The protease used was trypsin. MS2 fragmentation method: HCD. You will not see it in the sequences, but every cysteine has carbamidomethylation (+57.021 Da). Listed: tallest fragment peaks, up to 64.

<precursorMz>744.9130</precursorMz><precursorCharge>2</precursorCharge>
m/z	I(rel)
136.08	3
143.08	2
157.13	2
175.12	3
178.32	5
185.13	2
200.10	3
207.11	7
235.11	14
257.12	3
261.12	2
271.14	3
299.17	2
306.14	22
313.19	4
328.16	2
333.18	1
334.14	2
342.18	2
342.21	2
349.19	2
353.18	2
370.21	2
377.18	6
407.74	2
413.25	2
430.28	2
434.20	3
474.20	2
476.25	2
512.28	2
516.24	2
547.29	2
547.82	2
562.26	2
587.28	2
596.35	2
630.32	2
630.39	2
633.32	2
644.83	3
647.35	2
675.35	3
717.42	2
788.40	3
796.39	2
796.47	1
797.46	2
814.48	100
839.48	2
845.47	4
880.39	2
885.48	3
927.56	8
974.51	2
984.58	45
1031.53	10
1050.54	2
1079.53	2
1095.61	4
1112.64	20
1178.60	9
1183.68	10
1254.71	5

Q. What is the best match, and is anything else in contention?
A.
#1 AYAAQGLPSSIAALR, very high

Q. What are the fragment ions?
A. 175.12 y1, 430.28 y4, 630.39 y6, 717.42 y7, 814.48 y8, 407.74 y8++, 927.56 y9, 984.58 y10, 1112.64 y11, 1183.68 y12, 1254.71 y13, 235.11 b2, 306.14 b3, 377.18 b4, 562.26 b6, 675.35 b7, 342.21 y3-NH3, 413.25 y4-NH3, 796.47 y8-H2O, 797.46 y8-NH3, 1095.61 y11-NH3, 547.82 y11-H2O++, 207.11 a2, 349.19 a4, 647.35 a7, 143.08 int AA, 157.13 int IA-CO, 185.13 int IA, 200.10 int AQ, 257.12 int AQG, 271.14 int AAQ, 299.17 int QGL, 328.16 int AAQG, 370.21 int AQGL, 434.20 int YAAQ, 136.08 Imm-Y

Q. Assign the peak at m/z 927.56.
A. You are looking at y9 at m/z 927.56, which corresponds to the last 9 residues (LPSSIAALR), charge 1+.